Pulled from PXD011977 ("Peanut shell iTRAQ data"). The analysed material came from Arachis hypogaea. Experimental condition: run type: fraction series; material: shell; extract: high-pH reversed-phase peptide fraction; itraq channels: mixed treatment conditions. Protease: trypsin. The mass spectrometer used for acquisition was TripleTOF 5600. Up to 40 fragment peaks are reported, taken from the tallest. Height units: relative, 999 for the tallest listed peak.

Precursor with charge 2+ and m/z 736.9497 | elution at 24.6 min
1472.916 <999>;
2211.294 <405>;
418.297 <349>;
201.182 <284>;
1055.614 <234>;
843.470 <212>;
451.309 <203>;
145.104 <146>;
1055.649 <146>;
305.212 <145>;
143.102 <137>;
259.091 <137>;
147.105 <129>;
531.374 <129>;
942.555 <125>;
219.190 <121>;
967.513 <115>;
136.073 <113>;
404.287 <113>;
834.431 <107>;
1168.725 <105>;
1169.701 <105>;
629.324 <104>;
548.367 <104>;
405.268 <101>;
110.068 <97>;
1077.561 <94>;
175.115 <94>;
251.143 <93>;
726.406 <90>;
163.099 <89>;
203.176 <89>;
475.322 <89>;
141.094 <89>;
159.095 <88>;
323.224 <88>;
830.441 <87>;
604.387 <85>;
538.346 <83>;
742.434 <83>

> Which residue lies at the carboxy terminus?
Arginine, written R.

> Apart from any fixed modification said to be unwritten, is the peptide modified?
Yes: an iTRAQ 8-plex tag on the N-terminus.

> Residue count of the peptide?
It contains 11 residues.

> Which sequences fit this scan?
[+304.2054]-IIVTLPATGQR
Certainty: 99%

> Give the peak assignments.
precursor = 1472.916; b1 = 418.297; y10 = 1055.614; y8 = 843.470; intact tag = 305.212; b2 = 531.374; y9 = 942.555; y6 = 629.324; y7 = 742.434

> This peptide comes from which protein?
RRM domain-containing protein (Ahy_B05g074493, A0A444YZ31), residues 1792 to 1802; number of other genes with the same peptide: 1.

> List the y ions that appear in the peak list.
y6, y7, y8, y9 and y10.

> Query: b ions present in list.
b1 and b2.